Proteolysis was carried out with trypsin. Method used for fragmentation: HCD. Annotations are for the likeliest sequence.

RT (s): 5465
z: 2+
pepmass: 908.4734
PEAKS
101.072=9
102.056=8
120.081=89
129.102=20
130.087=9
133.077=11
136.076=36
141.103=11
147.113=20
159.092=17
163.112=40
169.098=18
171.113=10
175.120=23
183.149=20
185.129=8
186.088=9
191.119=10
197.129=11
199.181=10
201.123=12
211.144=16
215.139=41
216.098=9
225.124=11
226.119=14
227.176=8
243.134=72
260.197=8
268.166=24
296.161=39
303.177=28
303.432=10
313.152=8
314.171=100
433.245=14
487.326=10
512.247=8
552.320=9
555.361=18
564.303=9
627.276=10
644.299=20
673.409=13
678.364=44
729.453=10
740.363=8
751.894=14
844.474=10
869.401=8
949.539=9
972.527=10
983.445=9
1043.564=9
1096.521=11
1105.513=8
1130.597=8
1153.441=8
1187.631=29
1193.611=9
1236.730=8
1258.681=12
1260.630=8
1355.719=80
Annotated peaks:
  147.113 y1 +K
  260.197 y2 +I
  487.326 y4 +NL
  729.453 y6 +IE
  844.474 y7 +D
  972.527 y8 +Q
  1043.564 y9 +A
  1130.597 y10 +S
  1187.631 y11 +G
  1258.681 y12 +A
  1355.719 y13 +P
  678.364 y13++
  751.894 y14++ +F
  243.134 b2 +EL
  314.171 b3 +A
  129.102 y1-H2O
  130.087 y1-NH3
  225.124 b2-H2O
  296.161 b3-H2O
  102.056 a1
  215.139 a2
  141.103 int. PA-CO
  169.098 int. PA
  185.129 int. LA
  199.181 int. LI-CO
  216.098 int. AGS
  226.119 int. PAG
  227.176 int. LI
  313.152 int. PAGS
  512.247 int. PAGSAQ
  101.072 Q immonium
  120.081 F immonium
Sequence: ELAFPAGSAQDIENLIK - 90%
Formula: C81H130N20O27; Precursor mass error: -5.1 ppm; Backbone bonds with an ion: 13 of 16